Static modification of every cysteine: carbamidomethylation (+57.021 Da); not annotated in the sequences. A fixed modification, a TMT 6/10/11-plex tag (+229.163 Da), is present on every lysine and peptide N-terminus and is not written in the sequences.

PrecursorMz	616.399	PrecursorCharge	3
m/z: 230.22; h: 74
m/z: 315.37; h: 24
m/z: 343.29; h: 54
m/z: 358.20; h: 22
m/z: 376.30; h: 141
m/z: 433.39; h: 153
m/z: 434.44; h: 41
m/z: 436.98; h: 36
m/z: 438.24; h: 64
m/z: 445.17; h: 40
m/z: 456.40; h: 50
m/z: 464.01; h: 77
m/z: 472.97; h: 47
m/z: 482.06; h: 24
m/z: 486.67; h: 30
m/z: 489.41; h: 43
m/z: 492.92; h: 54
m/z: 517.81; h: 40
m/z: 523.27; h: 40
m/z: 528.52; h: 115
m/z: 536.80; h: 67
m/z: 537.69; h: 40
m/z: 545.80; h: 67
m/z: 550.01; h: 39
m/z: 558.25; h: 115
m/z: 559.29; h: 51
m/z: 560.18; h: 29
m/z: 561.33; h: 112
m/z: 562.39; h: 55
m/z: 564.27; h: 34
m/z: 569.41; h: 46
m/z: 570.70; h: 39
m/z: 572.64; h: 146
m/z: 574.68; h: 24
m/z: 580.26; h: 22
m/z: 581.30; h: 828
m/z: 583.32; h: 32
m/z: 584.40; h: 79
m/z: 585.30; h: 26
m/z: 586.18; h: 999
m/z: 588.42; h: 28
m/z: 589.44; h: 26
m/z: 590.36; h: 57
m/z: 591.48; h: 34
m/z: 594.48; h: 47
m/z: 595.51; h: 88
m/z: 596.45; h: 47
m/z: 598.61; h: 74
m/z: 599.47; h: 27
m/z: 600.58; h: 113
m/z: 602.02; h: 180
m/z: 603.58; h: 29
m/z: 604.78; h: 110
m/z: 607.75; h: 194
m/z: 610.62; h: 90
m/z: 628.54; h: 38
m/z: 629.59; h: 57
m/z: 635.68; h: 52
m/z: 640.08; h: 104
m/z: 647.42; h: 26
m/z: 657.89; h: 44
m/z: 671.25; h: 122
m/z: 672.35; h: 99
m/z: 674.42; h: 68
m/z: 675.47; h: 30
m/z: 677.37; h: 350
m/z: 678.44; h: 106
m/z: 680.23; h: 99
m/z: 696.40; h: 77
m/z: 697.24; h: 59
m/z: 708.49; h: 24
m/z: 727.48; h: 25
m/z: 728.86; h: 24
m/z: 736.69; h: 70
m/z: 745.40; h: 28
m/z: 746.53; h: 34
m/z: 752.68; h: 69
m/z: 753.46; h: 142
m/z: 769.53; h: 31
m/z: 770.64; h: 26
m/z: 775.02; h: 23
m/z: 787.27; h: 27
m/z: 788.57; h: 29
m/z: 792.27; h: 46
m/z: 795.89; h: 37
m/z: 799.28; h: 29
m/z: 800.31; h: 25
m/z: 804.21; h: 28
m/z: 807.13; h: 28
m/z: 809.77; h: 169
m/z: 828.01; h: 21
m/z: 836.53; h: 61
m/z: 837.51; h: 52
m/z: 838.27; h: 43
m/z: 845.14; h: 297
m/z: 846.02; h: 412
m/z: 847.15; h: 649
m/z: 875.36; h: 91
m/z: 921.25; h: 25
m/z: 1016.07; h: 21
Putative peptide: LLLKEDSTLK, probability 99%
Modifications: only the fixed ones | Calculated mass: 1846.1748 Da | Share of listed intensity explained: 26% | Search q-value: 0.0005 | Protein: UPF0538 protein C2orf76 (C2orf76, Q3KRA6) | Protein positions: 88-97 | Species: Homo sapiens | Stretches of unproven order: K4-E5
Annotation: 376.30: y(1); 489.41: y(2); 590.36: y(3); 677.37: y(4); 640.08: y(7)++; 753.46: y(9)++; 343.29: b(1); 456.40: b(2); 569.41: b(3); 528.52: b(5)++; 586.18: b(6)++; 680.23: b(8)++; 610.62: prec-H2O+++; 678.44: y(4) 13C

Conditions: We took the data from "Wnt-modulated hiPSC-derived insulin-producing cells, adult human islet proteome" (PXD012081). Material from Homo sapiens was analysed. Recorded for this sample: run type: fraction series; material: hiPSC-derived pancreatic endocrine cells and adult pancreatic islets (mixed in TMT pool); extract: basic pH reversed-phase peptide fraction. Proteins were proteolysed with trypsin. Fragmentation by CID; spectra measured on Orbitrap Fusion. Low-resolution MS/MS; allow 0.5 m/z on fragment masses.